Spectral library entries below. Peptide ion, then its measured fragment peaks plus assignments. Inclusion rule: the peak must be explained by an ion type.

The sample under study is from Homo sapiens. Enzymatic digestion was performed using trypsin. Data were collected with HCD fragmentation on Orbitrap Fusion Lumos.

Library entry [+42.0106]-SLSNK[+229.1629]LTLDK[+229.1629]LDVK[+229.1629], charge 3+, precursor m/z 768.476
225.123,5.4 <b2-H2O>
230.169,100.0 <whole tag>
376.275,42.1 <y1>
475.344,76.6 <y2>
530.859,64.8 <y5 2+>
586.373,10.2 <int LDK[+229.1629]>
590.371,18.0 <y3>
695.437,6.0 <y8 2+>
703.452,14.2 <y4>
762.478,6.8 <parent-H2O 3+>
762.804,32.3 <parent-NH3 3+>
773.475,11.2 <a5>
800.981,12.3 <b10 2+>
801.472,33.4 <b5>
914.554,16.2 <b6>
915.040,30.5 <b12 2+>
1015.597,8.4 <b7>
1060.722,7.6 <y5>
1128.678,9.6 <b8>
1243.704,36.2 <b9>
Probability correct: 99%

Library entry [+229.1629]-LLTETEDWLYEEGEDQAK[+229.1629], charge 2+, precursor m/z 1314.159
230.170,100.0 <whole tag>
315.259,26.4 <a1>
343.254,68.0 <b1>
376.276,52.3 <y1>
456.337,48.9 <b2>
557.377,28.4 <b3>
575.371,65.2 <y3>
686.426,45.9 <b4>
690.395,24.5 <y4>
876.463,40.6 <y6>
916.518,25.0 <b6>
1005.507,24.8 <y7>
1031.541,81.1 <b7>
1134.513,22.6 <y17-NH3 2+>
1297.634,20.5 <y9>
1305.649,41.3 <parent-NH3 2+>
1330.716,16.4 <b9>
Probability correct: 99%